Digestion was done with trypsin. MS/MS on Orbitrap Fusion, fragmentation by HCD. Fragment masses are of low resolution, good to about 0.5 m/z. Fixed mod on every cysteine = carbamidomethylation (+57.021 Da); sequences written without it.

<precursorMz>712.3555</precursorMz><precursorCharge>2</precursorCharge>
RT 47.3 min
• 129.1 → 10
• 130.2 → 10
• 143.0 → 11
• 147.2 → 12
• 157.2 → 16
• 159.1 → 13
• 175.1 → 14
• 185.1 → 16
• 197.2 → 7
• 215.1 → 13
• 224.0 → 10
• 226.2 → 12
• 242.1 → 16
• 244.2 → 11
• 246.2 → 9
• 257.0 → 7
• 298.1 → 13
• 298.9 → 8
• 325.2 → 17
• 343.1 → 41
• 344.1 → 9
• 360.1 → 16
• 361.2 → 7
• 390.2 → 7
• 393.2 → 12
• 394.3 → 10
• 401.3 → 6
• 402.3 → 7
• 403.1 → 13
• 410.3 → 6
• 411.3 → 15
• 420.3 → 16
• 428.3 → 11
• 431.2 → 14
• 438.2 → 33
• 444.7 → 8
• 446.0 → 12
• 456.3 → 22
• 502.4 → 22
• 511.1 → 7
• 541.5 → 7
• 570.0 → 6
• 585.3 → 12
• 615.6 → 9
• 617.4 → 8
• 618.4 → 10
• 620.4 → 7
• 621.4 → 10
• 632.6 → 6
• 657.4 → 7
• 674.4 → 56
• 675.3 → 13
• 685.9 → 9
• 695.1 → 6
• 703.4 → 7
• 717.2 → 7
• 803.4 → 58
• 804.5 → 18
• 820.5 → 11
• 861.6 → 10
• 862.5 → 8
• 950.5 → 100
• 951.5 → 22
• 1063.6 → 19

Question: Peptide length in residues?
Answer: 14 residues.

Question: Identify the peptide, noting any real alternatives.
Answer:
- GTTTLFEGDAANVK (near certain, 99%)

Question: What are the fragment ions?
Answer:
- y(1)-18, 129.1
- y(1), 147.2
- b(2), 159.1
- b(3)-18, 242.1
- y(2), 246.2
- y(3), 360.1
- b(4), 361.2
- y(8)^2+, 402.3
- y(4), 431.2
- b(5)-18, 456.3
- y(5), 502.4
- y(6), 617.4
- b(6), 621.4
- y(7)-17, 657.4
- y(7), 674.4
- y(7) iso1, 675.3
- precursor-18^2+, 703.4
- y(8), 803.4
- y(8) iso1, 804.5
- y(9), 950.5
- y(9) iso1, 951.5
- y(10), 1063.6

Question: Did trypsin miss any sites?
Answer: No site was missed.

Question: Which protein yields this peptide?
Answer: Large ribosomal subunit protein bL35 (rpmI, A9W370), residues 46 to 59.